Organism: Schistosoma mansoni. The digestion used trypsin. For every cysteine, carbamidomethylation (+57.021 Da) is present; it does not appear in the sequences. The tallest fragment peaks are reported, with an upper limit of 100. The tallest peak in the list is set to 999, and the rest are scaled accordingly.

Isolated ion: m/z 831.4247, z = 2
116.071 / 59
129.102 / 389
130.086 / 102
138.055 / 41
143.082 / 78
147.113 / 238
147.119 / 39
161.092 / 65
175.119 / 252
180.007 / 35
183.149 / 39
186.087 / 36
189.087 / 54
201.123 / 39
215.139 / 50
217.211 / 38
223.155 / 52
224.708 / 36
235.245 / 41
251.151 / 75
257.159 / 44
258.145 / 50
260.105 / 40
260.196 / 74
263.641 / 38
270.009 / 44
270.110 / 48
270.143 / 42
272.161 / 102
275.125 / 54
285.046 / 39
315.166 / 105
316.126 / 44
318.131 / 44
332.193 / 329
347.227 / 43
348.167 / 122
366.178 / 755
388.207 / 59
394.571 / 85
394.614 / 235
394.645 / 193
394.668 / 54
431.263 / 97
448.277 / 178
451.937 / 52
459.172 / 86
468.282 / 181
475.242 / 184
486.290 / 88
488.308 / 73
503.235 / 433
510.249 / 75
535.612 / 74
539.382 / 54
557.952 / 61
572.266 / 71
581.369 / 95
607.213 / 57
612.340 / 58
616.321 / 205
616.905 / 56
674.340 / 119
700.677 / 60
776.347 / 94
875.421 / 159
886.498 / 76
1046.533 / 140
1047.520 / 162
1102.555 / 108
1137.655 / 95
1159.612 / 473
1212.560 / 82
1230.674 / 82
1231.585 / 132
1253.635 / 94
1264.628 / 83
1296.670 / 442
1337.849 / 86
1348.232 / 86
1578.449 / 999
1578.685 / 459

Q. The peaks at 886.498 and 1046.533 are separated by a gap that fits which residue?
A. The gap amounts to 160.035; the matching residue is cysteine (C) with carbamidomethylation at residue mass 160.031.

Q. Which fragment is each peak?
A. y1 +K 147.113; y3 +GQ 332.193; y4 +V 431.263; y6 +NE 674.340; y8 +VI 886.498; y9 +C 1046.533; y10 +I 1159.612; y11 +H 1296.670; b3 +DLH 366.178; b4 +H 503.235; b5 +I 616.321; b6 +C 776.347; b7 +V 875.421; b9 +IN 1102.555; b10 +E 1231.585; y1-H2O 129.102; y1-NH3 130.086; y2-H2O 257.159; y2-NH3 258.145; y3-NH3 315.166; b3-H2O 348.167; a2 201.123; a4 475.242; LHH internal 388.207; HICV internal 510.249

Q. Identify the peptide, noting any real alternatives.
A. DLHHICVINEVGQK
Confidence in the match: almost certain

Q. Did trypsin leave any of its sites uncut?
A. Count: 0.